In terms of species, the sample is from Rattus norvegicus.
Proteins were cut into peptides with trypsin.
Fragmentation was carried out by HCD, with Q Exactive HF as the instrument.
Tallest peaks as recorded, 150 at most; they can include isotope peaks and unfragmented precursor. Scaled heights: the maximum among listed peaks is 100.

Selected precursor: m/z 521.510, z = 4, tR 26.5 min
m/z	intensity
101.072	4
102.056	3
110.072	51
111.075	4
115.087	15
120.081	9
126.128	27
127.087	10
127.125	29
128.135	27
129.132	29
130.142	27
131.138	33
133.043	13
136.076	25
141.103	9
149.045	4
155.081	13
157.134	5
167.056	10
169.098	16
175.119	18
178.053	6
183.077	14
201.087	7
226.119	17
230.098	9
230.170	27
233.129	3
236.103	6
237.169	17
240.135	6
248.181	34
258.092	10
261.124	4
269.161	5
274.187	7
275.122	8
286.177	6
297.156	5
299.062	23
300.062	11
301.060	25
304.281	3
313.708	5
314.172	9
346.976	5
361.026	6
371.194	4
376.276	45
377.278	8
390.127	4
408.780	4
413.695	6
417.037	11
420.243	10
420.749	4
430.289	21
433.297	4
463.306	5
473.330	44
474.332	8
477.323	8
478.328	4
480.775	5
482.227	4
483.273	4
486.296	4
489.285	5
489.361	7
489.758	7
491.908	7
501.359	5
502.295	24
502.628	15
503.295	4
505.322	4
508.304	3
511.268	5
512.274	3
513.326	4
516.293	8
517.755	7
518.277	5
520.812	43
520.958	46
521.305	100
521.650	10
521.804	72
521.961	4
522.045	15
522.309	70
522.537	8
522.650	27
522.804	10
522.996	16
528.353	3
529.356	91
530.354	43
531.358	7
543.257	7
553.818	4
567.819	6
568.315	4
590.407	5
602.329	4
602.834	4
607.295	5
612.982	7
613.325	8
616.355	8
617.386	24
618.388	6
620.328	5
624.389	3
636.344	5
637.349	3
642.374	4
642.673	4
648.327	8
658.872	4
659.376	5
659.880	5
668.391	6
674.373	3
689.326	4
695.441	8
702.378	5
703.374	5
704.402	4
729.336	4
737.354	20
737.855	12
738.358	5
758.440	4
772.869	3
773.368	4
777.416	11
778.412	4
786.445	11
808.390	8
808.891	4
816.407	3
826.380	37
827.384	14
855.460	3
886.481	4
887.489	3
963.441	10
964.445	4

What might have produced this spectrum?
[+42.0106]-SALGPAAPYLHHPADSHSGR
Confidence in the match: confident, 99%
Lower-ranked matches: none close

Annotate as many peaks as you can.
mz,ion
102.056,a1
110.072,imm. H
111.075,imm. H M+1
126.128,tag reporter
127.125,tag reporter
128.135,tag reporter
129.132,tag reporter
130.142,tag reporter
131.138,tag reporter
136.076,imm. Y
175.119,y1
183.077,b2-18
201.087,b2
226.119,GPA internal
240.135,PAA internal
286.177,a3
297.156,GPAA internal
314.172,b3
371.194,b4
413.695,y8^2
482.227,y9^2
491.908,y13^3
511.268,PYLH internal
607.295,y11^2
648.327,PYLHH internal
729.336,y7
737.354,y13^2
737.855,y13^2 M+1
738.358,y13^2 M+2
772.869,y14^2
773.368,y14^2 M+1
808.390,y15^2
808.891,y15^2 M+1
826.380,y8
827.384,y8 M+1
963.441,y9
964.445,y9 M+1

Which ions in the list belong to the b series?
b2, b3 and b4.

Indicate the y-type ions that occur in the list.
y1, y7, y8, y9, y11, y13, y14 and y15.